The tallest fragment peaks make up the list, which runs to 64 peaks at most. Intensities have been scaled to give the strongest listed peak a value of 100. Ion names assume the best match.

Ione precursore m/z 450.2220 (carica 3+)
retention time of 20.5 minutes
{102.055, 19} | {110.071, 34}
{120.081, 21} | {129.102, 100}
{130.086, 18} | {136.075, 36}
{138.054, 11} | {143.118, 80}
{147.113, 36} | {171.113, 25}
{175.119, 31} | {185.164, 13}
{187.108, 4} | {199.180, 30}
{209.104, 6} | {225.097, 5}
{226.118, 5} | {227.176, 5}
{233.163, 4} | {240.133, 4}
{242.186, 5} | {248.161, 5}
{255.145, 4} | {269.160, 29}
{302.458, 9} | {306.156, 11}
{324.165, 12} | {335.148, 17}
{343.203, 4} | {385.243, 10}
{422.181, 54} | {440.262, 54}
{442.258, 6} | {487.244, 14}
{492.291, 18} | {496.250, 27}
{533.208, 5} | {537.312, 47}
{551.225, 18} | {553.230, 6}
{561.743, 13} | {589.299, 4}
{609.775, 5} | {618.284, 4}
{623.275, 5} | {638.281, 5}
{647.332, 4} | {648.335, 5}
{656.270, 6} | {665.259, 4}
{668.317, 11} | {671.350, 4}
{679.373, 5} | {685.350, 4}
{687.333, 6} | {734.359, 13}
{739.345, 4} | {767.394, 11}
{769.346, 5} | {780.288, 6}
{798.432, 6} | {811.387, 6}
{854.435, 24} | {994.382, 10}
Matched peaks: immonium E 102.06, y1+ 175.12, a2+ 199.18, b2+ 227.18, y2+ 335.15, y3+ 422.18, y4-H2O+ 533.21, y4+ 551.23, y9-NH3++ 553.23, y9++ 561.74, y10-NH3++ 609.78, y10++ 618.28, y5+ 665.26, y6+ 780.29, b7+ 798.43, y8+ 994.38
Ranking:
#1 LLKDVDNESC[+57.0215]R (99%)
Mods: carbamidomethylation on C10 | Molecular formula: C54H93N17O21S | Monoisotopic mass: 1347.6453 Da | Mass error: -0.8 ppm | Matched intensity: 23% | Backbone bonds with an ion: 9 of 10 | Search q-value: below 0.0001
Probably mixed in: AVSVHSTEPPAPR (3+, m/z 449.91): b2+ 171.11, y4+ 440.26, y5+ 537.31, b8+ 811.39, y8+ 854.44

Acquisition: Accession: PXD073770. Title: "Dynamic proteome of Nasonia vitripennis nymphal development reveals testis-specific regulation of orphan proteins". In terms of species, the sample is from Nasonia vitripennis. The enzyme used for digestion was trypsin. What were the spectra measured on? Q Exactive HF.